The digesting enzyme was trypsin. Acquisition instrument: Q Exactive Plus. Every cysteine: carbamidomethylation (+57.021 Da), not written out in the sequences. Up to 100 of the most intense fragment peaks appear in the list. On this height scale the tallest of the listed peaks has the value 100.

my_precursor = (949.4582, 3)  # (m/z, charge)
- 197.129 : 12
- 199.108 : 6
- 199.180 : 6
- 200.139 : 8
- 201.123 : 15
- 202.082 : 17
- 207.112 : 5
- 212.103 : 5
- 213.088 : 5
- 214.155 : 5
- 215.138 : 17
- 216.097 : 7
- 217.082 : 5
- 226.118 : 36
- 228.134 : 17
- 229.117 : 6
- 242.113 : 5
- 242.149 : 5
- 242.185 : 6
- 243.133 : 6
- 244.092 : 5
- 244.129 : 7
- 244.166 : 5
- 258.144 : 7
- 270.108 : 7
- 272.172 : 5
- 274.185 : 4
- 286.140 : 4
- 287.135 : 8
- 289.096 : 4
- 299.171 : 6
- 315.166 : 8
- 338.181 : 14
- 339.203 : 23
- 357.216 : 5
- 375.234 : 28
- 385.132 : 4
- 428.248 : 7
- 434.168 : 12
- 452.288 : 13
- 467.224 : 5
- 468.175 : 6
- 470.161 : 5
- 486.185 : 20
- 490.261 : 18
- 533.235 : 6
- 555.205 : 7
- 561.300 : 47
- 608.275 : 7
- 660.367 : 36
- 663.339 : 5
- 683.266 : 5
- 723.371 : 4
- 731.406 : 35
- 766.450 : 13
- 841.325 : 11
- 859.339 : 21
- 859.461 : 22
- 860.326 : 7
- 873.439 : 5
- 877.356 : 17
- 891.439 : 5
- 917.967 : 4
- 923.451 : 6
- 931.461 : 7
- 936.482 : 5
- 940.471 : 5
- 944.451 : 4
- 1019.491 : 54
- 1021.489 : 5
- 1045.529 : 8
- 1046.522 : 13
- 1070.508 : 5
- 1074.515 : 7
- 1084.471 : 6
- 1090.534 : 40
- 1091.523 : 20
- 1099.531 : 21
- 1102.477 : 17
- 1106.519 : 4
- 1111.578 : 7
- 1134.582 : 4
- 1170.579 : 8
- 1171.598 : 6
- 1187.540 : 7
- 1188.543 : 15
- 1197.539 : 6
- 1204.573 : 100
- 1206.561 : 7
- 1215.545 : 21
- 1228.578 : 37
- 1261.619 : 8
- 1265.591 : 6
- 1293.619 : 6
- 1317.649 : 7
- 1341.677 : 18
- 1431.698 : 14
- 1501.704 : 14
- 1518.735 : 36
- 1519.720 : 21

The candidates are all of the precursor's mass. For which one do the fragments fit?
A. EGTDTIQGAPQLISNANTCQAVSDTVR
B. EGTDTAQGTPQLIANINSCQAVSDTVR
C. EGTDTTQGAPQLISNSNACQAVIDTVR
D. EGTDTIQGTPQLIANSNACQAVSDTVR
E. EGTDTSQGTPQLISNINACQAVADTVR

E: EGTDTSQGTPQLISNINACQAVADTVR. Matching b and y ions: 3 for A, 3 for B, 3 for C, 4 for D and 16 for E.

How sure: 99%
Fragment matches:
1204.573  y11
1019.491  y9
561.300  y5
1090.534  y10
660.367  y6
226.118  int PQ
1518.735  y14
731.406  y7
375.234  y3
339.203  int PQL
859.461  y8
859.339  b9-H2O
1215.545  b12
486.185  b5-H2O
490.261  y4
1102.477  b11
877.356  b9
228.134  int NI
202.082  int SN
201.123  int IS
1501.704  y14-NH3
1431.698  y13
452.288  int PQLI
315.166  int ISN
287.135  int QGT
200.139  int NI-CO
216.097  int SQ
1187.540  y11-NH3
1317.649  y12
270.108  b3-H2O
860.326  b9-NH3
428.248  int LISN
199.108  int TP
299.171  int INA
1197.539  b12-H2O
217.082  int TD
242.149  int QL
214.155  int QL-CO
274.185  y2
385.132  b4-H2O
286.140  int VAD
289.096  int CQ